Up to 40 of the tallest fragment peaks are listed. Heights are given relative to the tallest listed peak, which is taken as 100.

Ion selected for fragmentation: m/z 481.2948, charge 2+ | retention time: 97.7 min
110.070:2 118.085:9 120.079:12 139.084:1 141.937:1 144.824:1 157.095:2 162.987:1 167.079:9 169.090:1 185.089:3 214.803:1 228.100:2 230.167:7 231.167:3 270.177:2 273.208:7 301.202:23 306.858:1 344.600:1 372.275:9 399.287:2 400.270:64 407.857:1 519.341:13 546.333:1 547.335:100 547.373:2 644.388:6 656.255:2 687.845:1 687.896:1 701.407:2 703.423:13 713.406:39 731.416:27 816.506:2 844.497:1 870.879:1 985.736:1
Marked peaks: y1+ 118.085, imm. F 120.079, int PS-CO 157.095, int PS-H2O 167.079, int PS 185.089, cleaved tag 230.167, y2+ 231.167, a1+ 273.208, b1+ 301.202, a2+ 372.275, b2+ 400.270, a3+ 519.341, b3+ 547.335, b4+ 644.388, a5+ 703.423, b5-H2O+ 713.406, b5+ 731.416, a6+ 816.506, b6+ 844.497
Ranking:
  (tmt)-AVFPSIV: 99%
Modifications: a TMT 6/10/11-plex tag on the N-terminus; Molecular formula: C44[13C]4H77N8[15N]O11; Cleavages seen: 6 of 6; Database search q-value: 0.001; Precursor neutral mass: 960.575 Da; Specificity: one end was not made by the enzyme; Order taken from the database: none

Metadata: This one is from Mus musculus. Recorded for this sample: run type: fraction series; material: striatum; mixed conditions: vehicle + L-dopa and sitagliptin + L-dopa; fraction: fraction 07. The proteins had been digested by trypsin. Instrument: Orbitrap Exploris 240; fragmentation: HCD.